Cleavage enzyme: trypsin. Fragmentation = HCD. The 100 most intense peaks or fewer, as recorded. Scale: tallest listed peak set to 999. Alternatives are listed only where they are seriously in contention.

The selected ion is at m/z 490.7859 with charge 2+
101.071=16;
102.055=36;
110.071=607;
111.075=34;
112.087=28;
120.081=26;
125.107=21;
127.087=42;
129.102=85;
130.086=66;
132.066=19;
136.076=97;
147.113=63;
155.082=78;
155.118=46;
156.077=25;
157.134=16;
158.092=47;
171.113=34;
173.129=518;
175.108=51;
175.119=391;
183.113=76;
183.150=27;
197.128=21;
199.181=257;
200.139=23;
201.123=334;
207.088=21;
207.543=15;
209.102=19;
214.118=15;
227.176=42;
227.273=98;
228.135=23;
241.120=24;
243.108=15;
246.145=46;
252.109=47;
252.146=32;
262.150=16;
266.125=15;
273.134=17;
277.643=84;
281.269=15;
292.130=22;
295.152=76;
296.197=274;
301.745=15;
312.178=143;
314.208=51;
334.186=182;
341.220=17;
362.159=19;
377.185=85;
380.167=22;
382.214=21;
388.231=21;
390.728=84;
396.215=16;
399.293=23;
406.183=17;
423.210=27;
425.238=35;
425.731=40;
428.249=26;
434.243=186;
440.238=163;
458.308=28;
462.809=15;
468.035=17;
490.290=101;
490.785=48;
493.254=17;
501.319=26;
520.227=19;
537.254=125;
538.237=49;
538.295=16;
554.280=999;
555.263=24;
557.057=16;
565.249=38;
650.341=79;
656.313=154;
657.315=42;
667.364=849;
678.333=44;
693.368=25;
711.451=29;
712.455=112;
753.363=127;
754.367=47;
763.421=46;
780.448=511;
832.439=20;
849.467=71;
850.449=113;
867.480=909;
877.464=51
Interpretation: ISLINQHR
Assignment confidence: 0.99
Mods: none | Molecular formula: C42H73N15O12 | Calculated monoisotopic mass: 979.5563 Da | Bonds covered: 7 of 7 | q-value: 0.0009 | Measured neutral mass: 979.557 Da | Cleavage: one end was not made by the enzyme | Order taken from the database: none
Matched peaks: y1 (175.119); y2 (312.178); y3 (440.238); y4 (554.280); y4(2+) (277.643); y5 (667.364); y5(2+) (334.186); y6 (780.448); y6(2+) (390.728); y7 (867.480); y7(2+) (434.243); b2 (201.123); b3 (314.208); y1-NH3 (158.092); y2-NH3 (295.152); y3-NH3 (423.210); y4-NH3 (537.254); y5-NH3 (650.341); y6-NH3 (763.421); y6-NH3(2+) (382.214); y7-H2O (849.467); y7-NH3 (850.449); y7-H2O(2+) (425.238); y7-NH3(2+) (425.731); b2-H2O (183.113); b3-H2O (296.197); a2 (173.129); parent(2+) (490.785); internal LI-CO (199.181); internal IN-CO (200.139); internal LI (227.176); internal IN (228.135); internal NQ (243.108); internal QH (266.125); internal LIN (341.220); internal NQH (380.167); internal SLIN (428.249); internal INQH (493.254); imm(Q) (101.071); imm(H) (110.071); imm(R-NH3) (112.087); imm(H) isotope (111.075)